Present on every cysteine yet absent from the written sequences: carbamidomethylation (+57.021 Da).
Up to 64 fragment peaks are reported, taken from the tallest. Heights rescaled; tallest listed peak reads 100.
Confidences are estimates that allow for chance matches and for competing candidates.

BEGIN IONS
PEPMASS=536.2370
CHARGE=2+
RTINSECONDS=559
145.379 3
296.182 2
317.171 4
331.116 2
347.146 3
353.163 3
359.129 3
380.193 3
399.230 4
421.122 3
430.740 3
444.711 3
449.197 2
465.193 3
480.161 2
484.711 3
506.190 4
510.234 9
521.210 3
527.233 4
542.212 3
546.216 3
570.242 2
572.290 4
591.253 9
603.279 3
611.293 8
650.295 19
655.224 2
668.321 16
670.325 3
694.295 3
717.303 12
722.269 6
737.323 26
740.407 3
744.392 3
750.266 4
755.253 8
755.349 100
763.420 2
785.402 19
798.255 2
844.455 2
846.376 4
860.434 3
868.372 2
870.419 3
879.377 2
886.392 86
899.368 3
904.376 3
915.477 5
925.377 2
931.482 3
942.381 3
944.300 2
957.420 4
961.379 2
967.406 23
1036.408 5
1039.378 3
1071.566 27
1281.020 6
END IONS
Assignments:
465.193,internal-TEYA
527.233,parent-H2O++
611.293,y5+
668.321,y6+
755.349,y7+
868.372,y8-H2O+
886.392,y8+
925.377,b9+
957.420,y9+
Ranked matches:
#1 NAMSGTEYAK, 0.99
Modified residues: none
Chemical formula: C44H70N12O17S
Monoisotopic mass: 1070.4703 Da
Error: -10.1 ppm
Share of listed intensity explained: 43%
Cleavages seen: 6 of 9
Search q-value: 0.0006
Protein: Small EDRK-rich factor-like N-terminal domain-containing protein (PDIGIT_LOCUS11787, A0A9W4UM13)
Taxon: Periconia digitata
Precursor neutral mass: 1070.459 Da
Order taken from the database: T6-A9

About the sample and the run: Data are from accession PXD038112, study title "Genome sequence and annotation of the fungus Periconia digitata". Source organism: Periconia digitata. Experimental condition: strain: Y3 (CNCM I-4278); material: mycelium. The proteins were cleaved with trypsin. Spectrometer: timsTOF Pro.